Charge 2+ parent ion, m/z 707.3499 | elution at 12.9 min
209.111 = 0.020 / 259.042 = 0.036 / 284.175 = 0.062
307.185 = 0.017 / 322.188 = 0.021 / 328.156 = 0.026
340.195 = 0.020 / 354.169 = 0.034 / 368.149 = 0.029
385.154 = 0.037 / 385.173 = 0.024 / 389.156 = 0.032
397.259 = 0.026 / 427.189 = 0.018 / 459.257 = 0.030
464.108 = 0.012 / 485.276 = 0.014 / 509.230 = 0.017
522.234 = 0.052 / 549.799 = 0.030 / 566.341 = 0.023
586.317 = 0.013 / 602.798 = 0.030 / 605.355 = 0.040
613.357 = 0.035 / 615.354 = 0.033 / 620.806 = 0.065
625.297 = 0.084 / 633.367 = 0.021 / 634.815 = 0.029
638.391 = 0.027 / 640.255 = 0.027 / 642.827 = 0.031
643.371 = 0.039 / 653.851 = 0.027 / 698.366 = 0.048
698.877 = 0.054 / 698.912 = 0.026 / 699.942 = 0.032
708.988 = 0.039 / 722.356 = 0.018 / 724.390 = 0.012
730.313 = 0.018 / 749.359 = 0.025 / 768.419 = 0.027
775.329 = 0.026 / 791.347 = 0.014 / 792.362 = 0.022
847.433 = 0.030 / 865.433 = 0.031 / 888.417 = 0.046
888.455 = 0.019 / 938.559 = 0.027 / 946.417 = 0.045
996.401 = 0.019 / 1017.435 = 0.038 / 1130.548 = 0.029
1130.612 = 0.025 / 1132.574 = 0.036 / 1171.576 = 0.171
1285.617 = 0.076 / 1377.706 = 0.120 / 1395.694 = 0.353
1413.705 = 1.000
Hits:
* EIC[+57.0215]DKYHAIHK (almost certain)
PTMs: carbamidomethylation on C3; Formula: C62H96N18O18S; Matched intensity: 45%; Bonds covered: 7 of 10; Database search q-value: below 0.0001; Precursor neutral mass: 1412.685 Da
Peak annotations: 284.175 (y2) | 385.154 (b3-H2O) | 397.259 (y3) | 509.230 (b8++) | 605.355 (y5) | 625.297 (b10-H2O++) | 642.827 (y10++) | 768.419 (y6) | 791.347 (b6-H2O) | 946.417 (b7) | 1130.548 (b9) | 1171.576 (y9) | 1413.705 (p)

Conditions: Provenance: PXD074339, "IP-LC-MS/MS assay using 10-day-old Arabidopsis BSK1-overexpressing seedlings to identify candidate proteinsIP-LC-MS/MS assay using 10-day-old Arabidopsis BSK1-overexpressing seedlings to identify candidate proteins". This sample is of Arabidopsis thaliana origin. Seedling proteins extracted in sucrose/Tris buffer, anti-GFP magnetic bead immunoprecipitation, DTT reduction, iodoacetamide alkylation, trypsin digestion; Easy-nLC 1200 coupled to timsTOF Pro LC-MS/MS. Conditions of this sample: material: seedlings; time: 10 days; extract: anti-GFP immunoprecipitation. Proteolysis was carried out with trypsin. Instrument and fragmentation method: timsTOF Pro, CID.